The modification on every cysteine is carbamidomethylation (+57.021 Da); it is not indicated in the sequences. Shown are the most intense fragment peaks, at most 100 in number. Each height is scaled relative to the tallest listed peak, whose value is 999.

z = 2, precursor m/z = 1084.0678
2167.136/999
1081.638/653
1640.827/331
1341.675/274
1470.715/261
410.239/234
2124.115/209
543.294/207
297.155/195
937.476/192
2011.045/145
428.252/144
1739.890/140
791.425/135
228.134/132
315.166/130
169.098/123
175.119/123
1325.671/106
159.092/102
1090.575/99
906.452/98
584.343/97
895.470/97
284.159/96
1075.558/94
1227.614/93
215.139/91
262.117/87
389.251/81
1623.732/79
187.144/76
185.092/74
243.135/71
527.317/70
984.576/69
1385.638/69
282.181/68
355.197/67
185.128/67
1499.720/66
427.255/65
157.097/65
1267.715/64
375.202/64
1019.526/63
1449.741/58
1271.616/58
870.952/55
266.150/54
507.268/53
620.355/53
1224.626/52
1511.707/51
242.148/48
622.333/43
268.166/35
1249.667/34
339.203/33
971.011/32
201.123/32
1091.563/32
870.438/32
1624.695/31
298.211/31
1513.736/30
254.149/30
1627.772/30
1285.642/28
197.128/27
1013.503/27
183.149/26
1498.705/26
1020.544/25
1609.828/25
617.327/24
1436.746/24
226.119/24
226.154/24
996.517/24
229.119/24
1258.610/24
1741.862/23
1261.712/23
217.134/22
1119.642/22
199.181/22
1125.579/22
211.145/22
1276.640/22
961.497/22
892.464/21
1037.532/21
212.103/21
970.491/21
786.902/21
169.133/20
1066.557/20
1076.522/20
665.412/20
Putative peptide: [Carbamyl]-IASLVGIEGGHAIDSSLDTLR
Estimated confidence: high, 90%
Next best: n/a
Mods: carbamylation on the N-terminus
Theoretical neutral mass: 2166.1281 Da
Error: -3.2 ppm
Backbone bonds with an ion: 14 of 20
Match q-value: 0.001
Protein: Dipeptidase (NEMVEDRAFT_v1g171453, A7SK00)
Species: Nematostella vectensis
Residues whose order the peaks leave open: G9-H11, S15-D18, T19-L20
Assigned peaks:
157.097 b1
175.119 y1
228.134 b2
297.155 b3-H2O
315.166 b3
389.251 y3
410.239 b4-H2O
428.252 b4
527.317 b5
584.343 b6
791.425 y7
906.452 y8
961.497 y19-H2O++
1019.526 y9
1075.558 prec-NH3++
1090.575 y10
1341.675 y13
1470.715 y14
1640.827 y16
1739.890 y17
2011.045 y20
2167.136 prec

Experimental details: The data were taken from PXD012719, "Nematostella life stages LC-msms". The analysed material came from Nematostella vectensis. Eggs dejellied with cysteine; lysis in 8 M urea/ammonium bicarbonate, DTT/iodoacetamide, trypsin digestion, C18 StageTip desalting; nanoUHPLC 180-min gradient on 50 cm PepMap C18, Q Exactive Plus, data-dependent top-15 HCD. Peptides were generated by digestion with trypsin. Where isotope peaks gave a fragment's charge, it was converted to its singly charged m/z.